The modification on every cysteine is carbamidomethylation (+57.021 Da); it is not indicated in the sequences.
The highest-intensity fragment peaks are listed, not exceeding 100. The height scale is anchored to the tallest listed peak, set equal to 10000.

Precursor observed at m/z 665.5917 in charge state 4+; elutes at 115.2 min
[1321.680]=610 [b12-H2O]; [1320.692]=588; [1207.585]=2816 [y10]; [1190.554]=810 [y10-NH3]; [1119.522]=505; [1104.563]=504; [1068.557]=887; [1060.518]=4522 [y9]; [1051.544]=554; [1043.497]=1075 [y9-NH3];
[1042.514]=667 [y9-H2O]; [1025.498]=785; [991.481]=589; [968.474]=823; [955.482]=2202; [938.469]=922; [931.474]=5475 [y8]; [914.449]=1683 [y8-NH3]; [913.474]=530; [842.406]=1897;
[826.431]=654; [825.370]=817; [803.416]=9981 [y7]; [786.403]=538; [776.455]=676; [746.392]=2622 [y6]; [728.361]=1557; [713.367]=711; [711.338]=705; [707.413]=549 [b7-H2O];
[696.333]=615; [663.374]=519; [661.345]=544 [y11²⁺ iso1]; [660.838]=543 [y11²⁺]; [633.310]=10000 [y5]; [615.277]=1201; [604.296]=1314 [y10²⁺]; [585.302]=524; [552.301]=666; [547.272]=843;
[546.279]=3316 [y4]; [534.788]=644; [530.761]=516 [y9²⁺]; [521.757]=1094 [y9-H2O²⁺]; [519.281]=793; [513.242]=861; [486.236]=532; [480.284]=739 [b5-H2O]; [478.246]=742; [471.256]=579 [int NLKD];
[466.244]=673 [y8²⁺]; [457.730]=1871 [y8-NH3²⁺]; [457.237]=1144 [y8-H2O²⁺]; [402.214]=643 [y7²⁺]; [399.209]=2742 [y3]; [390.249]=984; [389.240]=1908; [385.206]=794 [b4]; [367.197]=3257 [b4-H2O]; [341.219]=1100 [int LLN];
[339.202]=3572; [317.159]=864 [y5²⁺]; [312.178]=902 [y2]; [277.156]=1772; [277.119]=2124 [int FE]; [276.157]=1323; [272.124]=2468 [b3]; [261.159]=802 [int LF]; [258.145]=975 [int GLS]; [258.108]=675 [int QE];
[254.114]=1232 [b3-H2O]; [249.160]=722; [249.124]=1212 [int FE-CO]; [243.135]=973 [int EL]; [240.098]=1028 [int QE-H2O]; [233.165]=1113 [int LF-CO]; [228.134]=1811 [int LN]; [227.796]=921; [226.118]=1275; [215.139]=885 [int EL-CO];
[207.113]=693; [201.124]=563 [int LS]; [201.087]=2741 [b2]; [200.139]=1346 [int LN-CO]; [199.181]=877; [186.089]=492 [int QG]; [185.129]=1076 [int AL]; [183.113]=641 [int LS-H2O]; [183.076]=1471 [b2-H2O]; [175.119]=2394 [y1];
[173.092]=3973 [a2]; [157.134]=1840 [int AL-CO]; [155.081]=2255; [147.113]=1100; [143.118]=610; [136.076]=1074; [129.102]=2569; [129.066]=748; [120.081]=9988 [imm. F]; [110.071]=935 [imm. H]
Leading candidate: EAALLNLKDNQELFEQGLSFSHR (confidence 99%)
Modified residues: none; Monoisotopic mass: 2658.3402 Da; Matched intensity: 69%; Bonds covered: 14 of 22; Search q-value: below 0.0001; From protein: Large ribosomal subunit protein mL44 (Mrpl44, Q9CY73); Protein positions: 113-135; Taxon: Mus musculus; Neutral mass: 2658.338 Da; Order taken from the database: E1-A2, L5-E12

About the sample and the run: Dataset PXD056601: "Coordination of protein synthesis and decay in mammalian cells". The origin of the sample is Mus musculus. Peptides were generated by digestion with trypsin. Acquisition details: instrument Orbitrap Exploris 480, fragmentation HCD.